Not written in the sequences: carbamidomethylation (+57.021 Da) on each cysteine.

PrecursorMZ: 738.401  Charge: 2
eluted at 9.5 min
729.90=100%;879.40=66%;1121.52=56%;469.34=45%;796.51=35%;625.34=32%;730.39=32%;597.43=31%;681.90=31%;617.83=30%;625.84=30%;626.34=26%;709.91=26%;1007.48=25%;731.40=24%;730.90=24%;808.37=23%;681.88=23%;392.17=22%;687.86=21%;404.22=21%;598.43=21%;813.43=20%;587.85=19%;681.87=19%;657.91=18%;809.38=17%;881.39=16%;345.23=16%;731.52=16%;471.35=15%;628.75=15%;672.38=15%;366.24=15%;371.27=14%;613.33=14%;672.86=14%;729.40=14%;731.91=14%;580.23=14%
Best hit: LLKNKAQFEDRN 0.99
PTMs: none
Molecular formula: C64H106N20O20
Calculated monoisotopic mass: 1474.7892 Da
Intensity explained: 38%
Bonds covered: 9 of 11
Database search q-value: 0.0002
Interpreted peaks: {"y3": 404.22, "b4": 469.34, "b5": 597.43, "y10 2+": 625.34, "b11 2+": 672.38, "y11 2+": 681.90, "precursor-H2O 2+": 729.40, "b7": 796.51, "y6": 808.37, "y7": 879.40, "y8": 1007.48, "y9": 1121.52}

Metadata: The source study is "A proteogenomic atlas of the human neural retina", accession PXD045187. This sample is of Homo sapiens origin. Conditions of this sample: material: neural retina; clinical group: healthy (no visual impairment). The protein sample was treated with chymotrypsin for digestion. These spectra were measured on timsTOF Pro 2. Expect fragment mass errors of up to 0.5 m/z.